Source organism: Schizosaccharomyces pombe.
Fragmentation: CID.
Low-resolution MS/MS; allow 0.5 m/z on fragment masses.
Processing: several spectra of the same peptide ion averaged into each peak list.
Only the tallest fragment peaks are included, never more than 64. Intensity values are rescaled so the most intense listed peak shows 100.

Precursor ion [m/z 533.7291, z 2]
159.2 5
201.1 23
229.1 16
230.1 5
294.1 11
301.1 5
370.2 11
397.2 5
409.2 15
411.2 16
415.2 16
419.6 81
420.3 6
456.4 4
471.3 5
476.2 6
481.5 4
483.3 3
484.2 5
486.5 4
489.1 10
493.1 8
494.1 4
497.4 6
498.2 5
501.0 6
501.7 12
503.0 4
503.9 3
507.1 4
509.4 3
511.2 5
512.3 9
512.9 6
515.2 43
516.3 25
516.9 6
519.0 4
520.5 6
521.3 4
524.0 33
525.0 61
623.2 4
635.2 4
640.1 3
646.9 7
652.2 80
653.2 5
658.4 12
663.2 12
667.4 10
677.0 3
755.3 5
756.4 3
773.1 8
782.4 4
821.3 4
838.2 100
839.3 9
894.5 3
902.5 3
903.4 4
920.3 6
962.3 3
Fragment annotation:
mz,ion
294.1,y(2)
409.2,y(3)
652.2,y(5)
838.2,y(6)
419.6,y(6)(2+)
476.2,y(7)(2+)
229.1,b(2)
415.2,b(3)
920.3,b(7)
635.2,y(5)-17
821.3,y(6)-17
397.2,b(3)-18
511.2,b(4)-18
755.3,b(6)-18
201.1,a(2)
525.0,precursor-18(2+)
159.2,immonium W
653.2,y(5) isotope
839.3,y(6) isotope
Suggested sequence: DLWNEDM[Oxidation]K [99%]
Modifications: oxidation on M7; Molecular formula: C45H67N11O17S; Order not shown by the fragments: N4-E5